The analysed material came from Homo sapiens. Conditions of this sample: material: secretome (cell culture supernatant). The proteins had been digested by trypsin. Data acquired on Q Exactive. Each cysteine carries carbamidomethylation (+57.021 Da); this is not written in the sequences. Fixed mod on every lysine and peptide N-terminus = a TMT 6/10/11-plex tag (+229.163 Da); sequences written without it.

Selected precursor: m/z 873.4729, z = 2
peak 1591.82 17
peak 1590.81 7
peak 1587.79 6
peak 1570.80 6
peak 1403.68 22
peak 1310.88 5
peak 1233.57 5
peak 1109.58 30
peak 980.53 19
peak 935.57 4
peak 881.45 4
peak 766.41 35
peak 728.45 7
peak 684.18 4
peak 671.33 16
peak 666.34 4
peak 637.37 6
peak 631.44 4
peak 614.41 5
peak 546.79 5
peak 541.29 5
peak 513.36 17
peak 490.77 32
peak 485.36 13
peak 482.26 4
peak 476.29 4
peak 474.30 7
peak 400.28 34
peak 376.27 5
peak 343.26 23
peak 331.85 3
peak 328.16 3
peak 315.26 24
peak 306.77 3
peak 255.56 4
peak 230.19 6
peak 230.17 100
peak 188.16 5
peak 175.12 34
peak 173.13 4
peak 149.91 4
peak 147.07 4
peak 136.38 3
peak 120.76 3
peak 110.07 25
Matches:
- IGITNHDEYSLVR (firm)
Mods: only the fixed ones | Precursor mass error: +0.1 ppm | Intensity explained: 81% | Backbone bonds with an ion: 10 of 12 | Protein match: Talin-1 (TLN1, Q9Y490) | Neutral mass: 1744.931 Da
Ions assigned: {"immonium H": 110.07, "y1": 175.12, "whole tag": 230.17, "a1": 315.26, "b1": 343.26, "b2": 400.28, "y4": 474.30, "b7-17(2+)": 482.26, "a3": 485.36, "b7(2+)": 490.77, "b3": 513.36, "b8-17(2+)": 546.79, "b4": 614.41, "y5": 637.37, "b10-18(2+)": 671.33, "b5": 728.45, "y6": 766.41, "y7": 881.45, "b7": 980.53, "b8": 1109.58, "y10": 1233.57, "y12": 1403.68}